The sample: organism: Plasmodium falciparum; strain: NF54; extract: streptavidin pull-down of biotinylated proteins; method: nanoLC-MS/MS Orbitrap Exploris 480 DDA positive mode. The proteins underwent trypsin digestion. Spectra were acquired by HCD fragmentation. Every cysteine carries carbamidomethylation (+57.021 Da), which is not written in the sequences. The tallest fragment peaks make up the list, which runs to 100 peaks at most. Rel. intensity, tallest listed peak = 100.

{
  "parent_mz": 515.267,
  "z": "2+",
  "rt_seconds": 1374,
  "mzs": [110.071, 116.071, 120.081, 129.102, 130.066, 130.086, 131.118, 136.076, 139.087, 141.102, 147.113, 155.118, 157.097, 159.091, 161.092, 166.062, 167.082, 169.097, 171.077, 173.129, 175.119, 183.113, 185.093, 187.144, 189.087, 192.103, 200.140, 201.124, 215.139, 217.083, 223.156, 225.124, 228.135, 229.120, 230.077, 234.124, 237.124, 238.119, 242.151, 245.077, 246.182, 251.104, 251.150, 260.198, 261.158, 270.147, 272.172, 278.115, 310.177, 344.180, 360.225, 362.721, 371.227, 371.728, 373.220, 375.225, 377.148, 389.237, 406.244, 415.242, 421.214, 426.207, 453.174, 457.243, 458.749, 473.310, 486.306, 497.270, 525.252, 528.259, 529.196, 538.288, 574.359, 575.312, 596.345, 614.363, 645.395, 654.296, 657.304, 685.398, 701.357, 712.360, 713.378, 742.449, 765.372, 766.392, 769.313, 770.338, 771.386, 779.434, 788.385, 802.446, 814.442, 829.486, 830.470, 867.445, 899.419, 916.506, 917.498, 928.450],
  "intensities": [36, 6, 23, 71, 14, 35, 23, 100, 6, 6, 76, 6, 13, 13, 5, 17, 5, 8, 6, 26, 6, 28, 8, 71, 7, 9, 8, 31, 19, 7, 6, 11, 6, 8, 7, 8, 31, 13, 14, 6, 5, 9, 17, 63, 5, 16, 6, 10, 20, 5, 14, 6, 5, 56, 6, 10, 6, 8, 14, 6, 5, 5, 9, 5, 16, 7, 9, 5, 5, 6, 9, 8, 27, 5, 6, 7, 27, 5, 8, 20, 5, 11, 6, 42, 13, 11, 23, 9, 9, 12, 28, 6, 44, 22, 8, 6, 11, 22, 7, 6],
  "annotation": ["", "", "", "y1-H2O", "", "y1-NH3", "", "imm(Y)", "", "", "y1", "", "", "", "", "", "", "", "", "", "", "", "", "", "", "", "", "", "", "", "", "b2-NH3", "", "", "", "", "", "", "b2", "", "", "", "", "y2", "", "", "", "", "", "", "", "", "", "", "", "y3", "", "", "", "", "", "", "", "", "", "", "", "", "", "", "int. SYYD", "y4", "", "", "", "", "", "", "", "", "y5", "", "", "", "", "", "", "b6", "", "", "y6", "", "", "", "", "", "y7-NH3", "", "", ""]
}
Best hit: LQSYYDIK
How sure: very high
Alternatives: n/a
Elemental formula: C48H72N10O15
Theoretical neutral mass: 1028.5179 Da
Explained intensity: 29%
Bond coverage: 6 of 7
Neutral mass: 1028.519 Da
Order not shown by the fragments: L1-Q2